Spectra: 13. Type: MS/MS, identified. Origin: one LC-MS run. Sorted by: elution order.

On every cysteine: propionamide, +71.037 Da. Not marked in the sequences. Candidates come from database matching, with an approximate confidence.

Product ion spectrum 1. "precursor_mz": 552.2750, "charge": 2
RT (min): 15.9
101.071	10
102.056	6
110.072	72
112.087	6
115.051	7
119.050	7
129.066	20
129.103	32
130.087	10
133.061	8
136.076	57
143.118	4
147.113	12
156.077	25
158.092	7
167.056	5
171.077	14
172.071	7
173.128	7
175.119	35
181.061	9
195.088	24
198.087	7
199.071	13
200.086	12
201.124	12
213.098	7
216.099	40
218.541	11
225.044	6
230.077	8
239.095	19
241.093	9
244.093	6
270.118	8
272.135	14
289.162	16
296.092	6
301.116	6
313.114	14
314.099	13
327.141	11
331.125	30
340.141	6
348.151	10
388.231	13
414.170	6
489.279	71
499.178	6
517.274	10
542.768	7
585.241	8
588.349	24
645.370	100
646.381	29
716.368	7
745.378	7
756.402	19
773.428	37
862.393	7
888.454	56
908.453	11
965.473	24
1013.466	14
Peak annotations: 175.119 y1+ +R, 289.162 y2+ +N, 388.231 y3+ +V, 489.279 y4+ +T, 588.349 y5+ +V, 645.370 y6+ +G, 773.428 y7+ +Q, 888.454 y8+ +D, 216.099 b2+ +TN, 331.125 b3+ +D, 158.092 y1-NH3+, 272.135 y2-NH3+, 756.402 y7-NH3+, 198.087 b2-H2O+, 199.071 b2-NH3+, 313.114 b3-H2O+, 314.099 b3-NH3+, 499.178 b5-NH3+, 173.128 int. VT-CO, 201.124 int. VT, 230.077 int. ND, 244.093 int. DQ, 301.116 int. DQG, 101.071 immonium Q, 112.087 immonium R-NH3
Best hit: TNDQGVTVNR, probability 0.99
Matched intensity: 51%
Cleavages seen: 8 of 9
Measured neutral mass: 1102.535 Da

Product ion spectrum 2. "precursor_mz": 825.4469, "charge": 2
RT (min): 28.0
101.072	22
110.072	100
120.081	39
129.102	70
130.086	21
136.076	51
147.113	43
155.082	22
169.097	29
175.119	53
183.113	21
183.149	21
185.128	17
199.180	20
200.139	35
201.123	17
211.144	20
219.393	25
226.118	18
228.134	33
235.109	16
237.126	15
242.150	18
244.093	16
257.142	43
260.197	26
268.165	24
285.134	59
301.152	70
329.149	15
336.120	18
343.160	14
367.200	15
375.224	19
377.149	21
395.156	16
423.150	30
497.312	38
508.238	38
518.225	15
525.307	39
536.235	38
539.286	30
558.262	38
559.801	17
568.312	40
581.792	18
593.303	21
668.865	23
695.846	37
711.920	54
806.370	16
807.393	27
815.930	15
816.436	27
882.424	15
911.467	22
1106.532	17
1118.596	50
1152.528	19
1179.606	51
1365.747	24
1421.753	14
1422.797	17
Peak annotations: 147.113 y1+ +K, 260.197 y2+ +L, 375.224 y3+ +D, 1365.747 y12+, 285.134 b2+ +HF, 911.467 b8+, 581.792 b10++ +HN, 695.846 b12++ +ID, 129.102 y1-H2O+, 130.086 y1-NH3+, 257.142 a2+, 816.436 p-H2O++, 343.160 int. NID, 101.072 immonium Q, 110.072 immonium H, 120.081 immonium F
Best hit: HFGQTQVLHNIDLK, probability 0.90
Matched intensity: 31%
Cleavages seen: 6 of 13
Measured neutral mass: 1648.879 Da

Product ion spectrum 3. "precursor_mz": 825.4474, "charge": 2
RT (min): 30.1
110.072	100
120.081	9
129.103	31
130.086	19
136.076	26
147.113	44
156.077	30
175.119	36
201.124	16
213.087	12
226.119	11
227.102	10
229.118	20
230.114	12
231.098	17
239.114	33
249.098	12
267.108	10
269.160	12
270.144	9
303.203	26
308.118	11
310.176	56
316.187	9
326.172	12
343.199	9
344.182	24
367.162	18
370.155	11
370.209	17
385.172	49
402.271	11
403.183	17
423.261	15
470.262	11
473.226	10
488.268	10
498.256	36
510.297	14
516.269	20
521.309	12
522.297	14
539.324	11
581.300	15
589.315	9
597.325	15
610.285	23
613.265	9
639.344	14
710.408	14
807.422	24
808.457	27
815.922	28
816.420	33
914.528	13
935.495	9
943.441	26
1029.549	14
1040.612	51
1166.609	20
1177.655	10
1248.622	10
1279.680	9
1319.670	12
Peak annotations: 147.113 y1+ +K, 303.203 y3+ +GV, 402.271 y4+ +V, 1040.612 y10+, 710.408 y13++ +IEH, 231.098 b2+ +(+42.01)-ST, 344.182 b3+ +I, 473.226 b4+ +E, 610.285 b5+ +H, 1248.622 b11+, 129.103 y1-H2O+, 130.086 y1-NH3+, 343.199 y7-NH3++, 213.087 b2-H2O+, 326.172 b3-H2O+, 316.187 a3+, 370.209 int. QLQ, 639.344 int. PQLQTA, 110.072 immonium H
Best hit: (+42.01)-STIEHPQLQTAVGVK, probability 0.99
Matched intensity: 35%
Cleavages seen: 7 of 14
Measured neutral mass: 1648.880 Da
Another precursor seems to contribute: HTMIHDQITHLFR, 2+, precursor 824.93. Ions: 175.119 y1+, 239.114 b2+, 370.155 b3+, 914.528 y7+, 1029.549 y8+, 1166.609 y9+

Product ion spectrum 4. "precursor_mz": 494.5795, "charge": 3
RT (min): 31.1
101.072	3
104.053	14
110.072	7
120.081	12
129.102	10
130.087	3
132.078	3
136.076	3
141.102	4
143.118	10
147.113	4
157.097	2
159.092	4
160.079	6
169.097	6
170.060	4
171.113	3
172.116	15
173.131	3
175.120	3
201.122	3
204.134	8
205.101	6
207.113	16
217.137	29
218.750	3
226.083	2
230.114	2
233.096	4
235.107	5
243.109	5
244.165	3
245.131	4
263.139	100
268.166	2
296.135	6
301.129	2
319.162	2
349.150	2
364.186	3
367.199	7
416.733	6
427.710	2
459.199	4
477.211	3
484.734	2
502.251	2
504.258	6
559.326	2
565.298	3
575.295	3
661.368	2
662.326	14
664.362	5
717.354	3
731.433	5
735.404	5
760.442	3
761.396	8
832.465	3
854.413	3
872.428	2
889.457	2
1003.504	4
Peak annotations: 147.113 y1+ +K, 204.134 y2+ +G, 367.199 y3+ +Y, 504.258 y4+ +H, 575.295 y5+ +A, 662.326 y6+ +S, 761.396 y7+ +V, 889.457 y8+ +Q, 1003.504 y9+ +N, 502.251 y9++, 245.131 b2+ +ML, 129.102 y1-H2O+, 130.087 y1-NH3+, 872.428 y8-NH3+, 217.137 a2+, 296.135 int. SAH, 349.150 int. SFN, 459.199 int. SAHY, 477.211 int. SFNQ, 101.072 immonium Q, 104.053 immonium M, 110.072 immonium H, 120.081 immonium F, 136.076 immonium Y
Best hit: MLSFNQVSAHYGK, probability 0.99
Matched intensity: 38%
Cleavages seen: 10 of 12
Measured neutral mass: 1480.717 Da

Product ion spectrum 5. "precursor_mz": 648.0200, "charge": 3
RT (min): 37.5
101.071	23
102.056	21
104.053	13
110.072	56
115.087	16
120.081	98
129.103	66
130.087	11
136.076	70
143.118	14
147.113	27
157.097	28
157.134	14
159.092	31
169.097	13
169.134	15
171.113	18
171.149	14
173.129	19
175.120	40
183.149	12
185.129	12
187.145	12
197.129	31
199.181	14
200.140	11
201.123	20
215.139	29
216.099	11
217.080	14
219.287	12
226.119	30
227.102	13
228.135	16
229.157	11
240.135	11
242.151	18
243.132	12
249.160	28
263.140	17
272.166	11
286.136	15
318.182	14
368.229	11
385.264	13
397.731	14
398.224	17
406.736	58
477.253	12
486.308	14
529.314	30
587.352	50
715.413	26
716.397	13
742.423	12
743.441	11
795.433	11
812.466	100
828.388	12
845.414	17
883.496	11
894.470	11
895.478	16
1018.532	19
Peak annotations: 175.120 y1+ +R, 486.308 y4+ +TPI, 587.352 y5+ +T, 715.413 y6+ +Q, 812.466 y7+ +P, 406.736 y7++, 883.496 y8+ +A, 171.113 b2+ +LG, 318.182 b3+ +F, 845.414 b8+, 368.229 y3-NH3+, 795.433 y7-NH3+, 397.731 y7-H2O++, 398.224 y7-NH3++, 828.388 b8-NH3+, 143.118 a2+, 101.071 immonium Q, 102.056 immonium E, 120.081 immonium F
Best hit: LGFVNQGEITAPQTTPIR, probability 0.99
Matched intensity: 39%
Cleavages seen: 9 of 17
Measured neutral mass: 1941.038 Da

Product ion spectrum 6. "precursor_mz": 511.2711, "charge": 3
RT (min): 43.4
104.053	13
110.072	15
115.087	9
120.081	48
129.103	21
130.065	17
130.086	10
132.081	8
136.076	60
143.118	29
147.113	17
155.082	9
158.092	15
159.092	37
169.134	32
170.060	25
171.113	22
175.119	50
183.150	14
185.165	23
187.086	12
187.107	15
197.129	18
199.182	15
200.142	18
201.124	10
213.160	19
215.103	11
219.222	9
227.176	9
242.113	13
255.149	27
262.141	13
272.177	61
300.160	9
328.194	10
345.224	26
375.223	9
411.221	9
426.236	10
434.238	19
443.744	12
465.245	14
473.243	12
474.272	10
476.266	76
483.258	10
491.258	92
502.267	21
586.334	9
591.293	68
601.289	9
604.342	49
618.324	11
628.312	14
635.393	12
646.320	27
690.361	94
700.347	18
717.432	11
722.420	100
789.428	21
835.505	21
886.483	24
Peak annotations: 175.119 y1+ +R, 345.224 y3+ +GI, 476.266 y4+ +M, 591.293 y5+ +D, 690.361 y6+ +V, 789.428 y7+ +V, 886.483 y8+ +P, 443.744 y8++, 242.113 b3+ +SGP, 426.236 b5+ +LA, 483.258 b6+ +G, 646.320 b7+ +Y, 158.092 y1-NH3+, 465.245 b6-H2O+, 628.312 b7-H2O+, 618.324 a7+, 411.221 int. PVVD, 502.267 int. PLAGY, 104.053 immonium M, 136.076 immonium Y
Best hit: SGPLAGYPVVDMGIR, probability 0.99
Matched intensity: 38%
Cleavages seen: 10 of 14
Measured neutral mass: 1530.791 Da

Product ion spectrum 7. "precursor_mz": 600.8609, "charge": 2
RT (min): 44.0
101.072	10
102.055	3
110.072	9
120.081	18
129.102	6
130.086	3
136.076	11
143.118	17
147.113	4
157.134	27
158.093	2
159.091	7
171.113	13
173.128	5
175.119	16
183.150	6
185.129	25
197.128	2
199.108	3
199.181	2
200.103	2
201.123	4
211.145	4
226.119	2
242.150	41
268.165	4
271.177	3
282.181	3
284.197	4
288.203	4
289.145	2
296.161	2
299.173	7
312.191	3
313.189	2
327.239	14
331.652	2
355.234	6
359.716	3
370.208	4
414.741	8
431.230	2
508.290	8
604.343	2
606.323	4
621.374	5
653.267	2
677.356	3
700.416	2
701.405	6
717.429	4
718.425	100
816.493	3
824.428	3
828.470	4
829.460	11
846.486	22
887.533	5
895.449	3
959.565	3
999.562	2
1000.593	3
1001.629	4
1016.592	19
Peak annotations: 175.119 y1+ +R, 288.203 y2+ +L, 508.290 y4+ +GY, 621.374 y5+ +L, 718.425 y6+ +P, 359.716 y6++, 846.486 y7+ +Q, 959.565 y8+ +L, 1016.592 y9+ +G, 185.129 b2+ +AL, 242.150 b3+ +G, 355.234 b4+ +L, 158.093 y1-NH3+, 271.177 y2-NH3+, 604.343 y5-NH3+, 701.405 y6-NH3+, 829.460 y7-NH3+, 999.562 y9-NH3+, 157.134 a2+, 327.239 a4+, 143.118 int. LG-CO, 171.113 int. LG, 183.150 int. PL-CO, 211.145 int. PL, 226.119 int. QP, 268.165 int. PLG, 284.197 int. LGL, 299.173 int. GLQ, 431.230 int. PLGY, 101.072 immonium Q, 136.076 immonium Y
Best hit: ALGLQPLGYLR, probability 0.99
Matched intensity: 75%
Cleavages seen: 8 of 10
Measured neutral mass: 1199.707 Da
Another precursor seems to contribute: TPLAVLQSTLR, 2+, precursor 599.86. Ions: 199.108 b2+, 312.191 b3+, 717.429 y6+, 816.493 y7+, 887.533 y8+

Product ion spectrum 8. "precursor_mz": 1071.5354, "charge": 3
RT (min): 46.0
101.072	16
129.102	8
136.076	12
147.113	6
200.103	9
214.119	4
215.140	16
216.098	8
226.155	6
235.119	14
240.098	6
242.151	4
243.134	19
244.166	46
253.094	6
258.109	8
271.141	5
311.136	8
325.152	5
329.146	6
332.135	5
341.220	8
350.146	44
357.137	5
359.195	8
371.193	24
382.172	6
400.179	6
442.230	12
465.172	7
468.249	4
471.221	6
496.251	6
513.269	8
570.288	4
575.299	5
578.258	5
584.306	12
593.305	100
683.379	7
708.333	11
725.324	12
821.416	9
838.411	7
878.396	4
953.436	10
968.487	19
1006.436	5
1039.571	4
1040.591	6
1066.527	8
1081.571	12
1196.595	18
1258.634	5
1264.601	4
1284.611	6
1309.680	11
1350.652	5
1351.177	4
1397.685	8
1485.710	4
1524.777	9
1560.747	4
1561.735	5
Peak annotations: 147.113 y1+ +K, 244.166 y2+ +P, 359.195 y3+ +D, 496.251 y4+ +H, 593.305 y5+ +P, 708.333 y6+ +D, 821.416 y7+ +L, 968.487 y8+ +F, 1081.571 y9+ +I, 1196.595 y10+ +D, 1309.680 y11+ +L, 1524.777 y13+ +SQ, 1350.652 y23++, 1485.710 y26++ +QAA, 243.134 b2+ +IE, 371.193 b3+ +Q, 442.230 b4+ +A, 513.269 b5+ +A, 584.306 b6+ +A, 683.379 b7+ +V, 1284.611 b12+, 1397.685 b13+ +L, 1560.747 b14+ +Y, 1066.527 b19++, 129.102 y1-H2O+, 226.155 y2-H2O+, 575.299 y5-H2O+, 215.140 a2+, 200.103 int. QA, 214.119 int. AAA, 216.098 int. QS, 235.119 int. PH, 240.098 int. EQ-H2O, 242.151 int. QL, 253.094 int. HD, 258.109 int. EQ, 271.141 int. QAA, 311.136 int. EQA-H2O, 329.146 int. EQA, 350.146 int. DPH, 465.172 int. DPHD, 101.072 immonium Q, 136.076 immonium Y
Best hit: IEQAAAVENDKDLYQSQLDIFLDPHDPK, probability 0.99
Matched intensity: 82%
Cleavages seen: 21 of 27
Measured neutral mass: 3211.584 Da

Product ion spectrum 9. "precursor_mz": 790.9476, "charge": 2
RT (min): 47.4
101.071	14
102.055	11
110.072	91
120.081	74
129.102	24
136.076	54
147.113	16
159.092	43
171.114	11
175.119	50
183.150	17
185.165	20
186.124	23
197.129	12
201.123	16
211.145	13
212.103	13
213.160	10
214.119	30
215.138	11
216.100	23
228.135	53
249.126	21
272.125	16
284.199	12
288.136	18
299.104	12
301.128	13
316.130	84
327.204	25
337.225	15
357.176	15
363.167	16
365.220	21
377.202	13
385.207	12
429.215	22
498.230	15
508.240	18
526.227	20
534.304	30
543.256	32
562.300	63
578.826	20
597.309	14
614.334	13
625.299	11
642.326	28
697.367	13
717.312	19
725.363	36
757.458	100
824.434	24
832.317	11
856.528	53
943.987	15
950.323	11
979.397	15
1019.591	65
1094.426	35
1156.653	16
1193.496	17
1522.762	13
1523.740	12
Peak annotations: 175.119 y1+ +R, 757.458 y7+, 856.528 y8+ +V, 1019.591 y9+ +Y, 1156.653 y10+ +H, 578.826 y10++, 562.300 b5+, 725.363 b6+ +Y, 824.434 b7+ +V, 197.129 a2+, 534.304 a5+, 697.367 a6+, 101.071 immonium Q, 110.072 immonium H, 136.076 immonium Y
Best hit: (-17.03)-QISLHYVPTAILSR, probability 0.90
Matched intensity: 39%
Cleavages seen: 5 of 13
Measured neutral mass: 1579.881 Da

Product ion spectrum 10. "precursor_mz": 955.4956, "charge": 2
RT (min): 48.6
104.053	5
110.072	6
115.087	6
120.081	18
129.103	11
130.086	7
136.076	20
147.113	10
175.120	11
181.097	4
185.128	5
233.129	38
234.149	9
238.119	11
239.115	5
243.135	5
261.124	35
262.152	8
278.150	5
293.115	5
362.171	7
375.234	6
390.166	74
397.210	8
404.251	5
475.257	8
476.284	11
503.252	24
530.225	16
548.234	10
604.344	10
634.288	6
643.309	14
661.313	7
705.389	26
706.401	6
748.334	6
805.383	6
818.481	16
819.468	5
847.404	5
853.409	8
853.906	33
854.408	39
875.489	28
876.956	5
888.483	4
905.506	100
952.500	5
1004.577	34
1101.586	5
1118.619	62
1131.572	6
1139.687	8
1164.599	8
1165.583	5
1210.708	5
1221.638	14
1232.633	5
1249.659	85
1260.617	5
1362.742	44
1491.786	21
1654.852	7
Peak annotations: 175.120 y1+ +R, 262.152 y2+ +S, 375.234 y3+ +L, 476.284 y4+ +T, 604.344 y5+ +Q, 705.389 y6+ +T, 818.481 y7+ +L, 905.506 y8+ +S, 1004.577 y9+ +V, 1118.619 y10+ +N, 1249.659 y11+ +M, 1362.742 y12+ +I, 1491.786 y13+ +E, 1654.852 y14+ +Y, 548.234 b5+, 888.483 y8-NH3+, 1101.586 y10-NH3+, 1232.633 y11-NH3+, 238.119 b3-H2O+, 530.225 b5-H2O+, 643.309 b6-H2O+, 233.129 int. PY-CO, 243.135 int. EI, 261.124 int. PY, 293.115 int. YE, 362.171 int. TPY, 390.166 int. PYE, 503.252 int. PYEI, 634.288 int. PYEIM, 748.334 int. PYEIMN, 104.053 immonium M, 136.076 immonium Y
Best hit: GTPYEIMNVSLTQTLSR, probability 0.90
Matched intensity: 71%
Cleavages seen: 14 of 16
Measured neutral mass: 1908.977 Da

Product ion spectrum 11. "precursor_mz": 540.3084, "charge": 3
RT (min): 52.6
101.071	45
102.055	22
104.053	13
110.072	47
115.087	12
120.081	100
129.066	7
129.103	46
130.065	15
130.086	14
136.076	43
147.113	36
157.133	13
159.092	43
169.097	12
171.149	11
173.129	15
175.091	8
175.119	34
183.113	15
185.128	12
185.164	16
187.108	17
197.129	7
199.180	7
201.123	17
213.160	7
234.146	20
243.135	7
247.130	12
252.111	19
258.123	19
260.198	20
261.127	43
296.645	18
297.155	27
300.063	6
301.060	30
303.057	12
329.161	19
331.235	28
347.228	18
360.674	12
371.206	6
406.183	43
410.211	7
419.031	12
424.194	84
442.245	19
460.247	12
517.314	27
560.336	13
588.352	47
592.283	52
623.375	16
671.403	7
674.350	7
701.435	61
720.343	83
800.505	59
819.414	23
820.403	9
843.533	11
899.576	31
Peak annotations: 147.113 y1+ +K, 260.198 y2+ +L, 331.235 y3+ +A, 517.314 y4+ +W, 588.352 y5+ +A, 701.435 y6+ +L, 800.505 y7+ +V, 899.576 y8+ +V, 252.111 b2+ +HN, 424.194 b4+ +AT, 261.127 b5++ +P, 592.283 b6+ +A, 296.645 b6++, 720.343 b7+ +Q, 360.674 b7++, 819.414 b8+ +V, 410.211 b8++, 129.103 y1-H2O+, 130.086 y1-NH3+, 406.183 b4-H2O+, 157.133 int. LA-CO, 169.097 int. PA, 185.128 int. LA, 185.164 int. VL-CO, 213.160 int. VL, 258.123 int. AW, 297.155 int. PAQ, 329.161 int. AWA, 371.206 int. LAW, 442.245 int. LAWA, 101.071 immonium Q, 110.072 immonium H, 159.092 immonium W
Best hit: HNATPAQVVLAWALK, probability 0.99
Matched intensity: 66%
Cleavages seen: 12 of 14
Measured neutral mass: 1617.903 Da

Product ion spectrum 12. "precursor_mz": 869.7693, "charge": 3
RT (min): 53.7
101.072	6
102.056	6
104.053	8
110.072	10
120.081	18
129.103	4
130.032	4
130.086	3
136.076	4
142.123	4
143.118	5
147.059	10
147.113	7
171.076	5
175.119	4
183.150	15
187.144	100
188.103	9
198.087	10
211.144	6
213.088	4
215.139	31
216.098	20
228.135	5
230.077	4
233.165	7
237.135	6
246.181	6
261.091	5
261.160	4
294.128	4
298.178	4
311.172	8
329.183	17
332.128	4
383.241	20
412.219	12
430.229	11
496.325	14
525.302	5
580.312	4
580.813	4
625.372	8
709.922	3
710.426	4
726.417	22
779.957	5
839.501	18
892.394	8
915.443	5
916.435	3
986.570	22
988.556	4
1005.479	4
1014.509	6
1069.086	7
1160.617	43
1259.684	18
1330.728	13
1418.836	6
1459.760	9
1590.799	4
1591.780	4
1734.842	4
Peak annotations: 147.113 y1+ +K, 246.181 y2+ +V, 383.241 y3+ +H, 496.325 y4+ +L, 625.372 y5+ +E, 726.417 y6+ +T, 839.501 y7+ +L, 986.570 y8+ +F, 1160.617 y9+ +C, 580.813 y9++, 1259.684 y10+ +V, 1330.728 y11+ +A, 1459.760 y12+ +E, 1590.799 y13+ +M, 1734.842 y15+ +GS, 215.139 b2+ +TI, 329.183 b3+ +N, 430.229 b4+ +T, 129.103 y1-H2O+, 130.086 y1-NH3+, 311.172 b3-H2O+, 412.219 b4-H2O+, 525.302 b5-H2O+, 187.144 a2+, 188.103 int. NT-CO, 198.087 int. NT-H2O, 216.098 int. NT, 228.135 int. IN, 230.077 int. ND, 233.165 int. FL-CO, 237.135 int. HV, 261.091 int. ME, 261.160 int. FL, 332.128 int. MEA, 102.056 immonium E, 104.053 immonium M, 110.072 immonium H, 120.081 immonium F
Best hit: TINTLNDTGSMEAVCFLTELHVK, probability 0.99
Matched intensity: 79%
Cleavages seen: 17 of 22
Measured neutral mass: 2606.286 Da

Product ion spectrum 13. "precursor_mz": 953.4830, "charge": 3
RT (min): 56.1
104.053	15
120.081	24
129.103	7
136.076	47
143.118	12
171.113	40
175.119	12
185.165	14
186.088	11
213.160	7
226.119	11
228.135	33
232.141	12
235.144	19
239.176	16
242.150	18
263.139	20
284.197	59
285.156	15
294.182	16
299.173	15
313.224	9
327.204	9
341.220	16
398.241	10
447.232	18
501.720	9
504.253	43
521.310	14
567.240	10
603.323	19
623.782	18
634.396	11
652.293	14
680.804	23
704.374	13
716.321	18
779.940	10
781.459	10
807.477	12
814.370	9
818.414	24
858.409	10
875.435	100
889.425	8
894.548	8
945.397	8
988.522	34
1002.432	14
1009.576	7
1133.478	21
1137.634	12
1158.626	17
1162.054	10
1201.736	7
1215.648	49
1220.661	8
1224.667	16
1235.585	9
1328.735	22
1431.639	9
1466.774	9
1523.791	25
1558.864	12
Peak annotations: 175.119 y1+ +R, 232.141 y2+ +G, 447.232 y5+ +GGT, 504.253 y6+ +G, 603.323 y7+ +V, 704.374 y8+ +T, 818.414 y9+ +N, 875.435 y10+ +G, 988.522 y11+ +L, 1158.626 y13+ +GL, 1215.648 y14+ +G, 1328.735 y15+ +I, 242.150 b2+ +IQ, 299.173 b3+ +G, 814.370 b9+, 1002.432 b11+ +MG, 1133.478 b12+ +M, 1431.639 b16+, 858.409 y10-NH3+, 143.118 int. IG-CO, 171.113 int. IG, 185.165 int. VI-CO, 186.088 int. QG, 213.160 int. VI, 228.135 int. IGG, 284.197 int. AVI, 285.156 int. LGN, 327.204 int. VIGG, 341.220 int. GAVI, 398.241 int. LLGN, 104.053 immonium M
Best hit: IQGGEGSNAMGMIGGAVIGGLLGNTVGGGTGR, probability 0.99
Matched intensity: 61%
Cleavages seen: 18 of 31
Measured neutral mass: 2857.427 Da

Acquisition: The protease here was trypsin. These spectra were measured on Q Exactive.